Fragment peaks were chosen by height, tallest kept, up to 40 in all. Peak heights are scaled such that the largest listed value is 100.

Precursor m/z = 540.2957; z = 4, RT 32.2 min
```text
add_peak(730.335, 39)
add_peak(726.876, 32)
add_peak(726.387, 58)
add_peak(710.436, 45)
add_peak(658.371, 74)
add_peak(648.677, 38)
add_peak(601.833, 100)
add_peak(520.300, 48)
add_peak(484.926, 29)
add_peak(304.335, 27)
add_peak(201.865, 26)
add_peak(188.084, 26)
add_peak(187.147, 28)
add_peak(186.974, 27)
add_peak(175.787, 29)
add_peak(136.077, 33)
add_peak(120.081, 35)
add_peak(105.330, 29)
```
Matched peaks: 136.077 (imm. Y) | 520.300 (y10++) | 601.833 (y11++) | 658.371 (y12++) | 710.436 (y7+) | 730.335 (b7+)
Peptide: SSQQLGEILYTDLGLKAHGK
Probability correct: 0.90
Close rivals: n/a
Mods: none
Matched intensity: 47%
Cleavages seen: 5 of 19
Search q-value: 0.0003
Protein match: DNA polymerase I (polA, A0A4P6HPB9)
Observed mass: 2157.154 Da

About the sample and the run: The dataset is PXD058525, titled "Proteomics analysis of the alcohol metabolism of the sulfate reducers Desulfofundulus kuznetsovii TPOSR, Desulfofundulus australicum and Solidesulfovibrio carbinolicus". Conditions of this sample: material: cells; genotype: wild type; treatment: electron donor: ethanol; dose: 20 mM; medium: sulfate basal medium with cobalt and vitamin B12; time: mid-exponential phase. Protease: trypsin. Spectra from Orbitrap Exploris 480, fragmentation method HCD.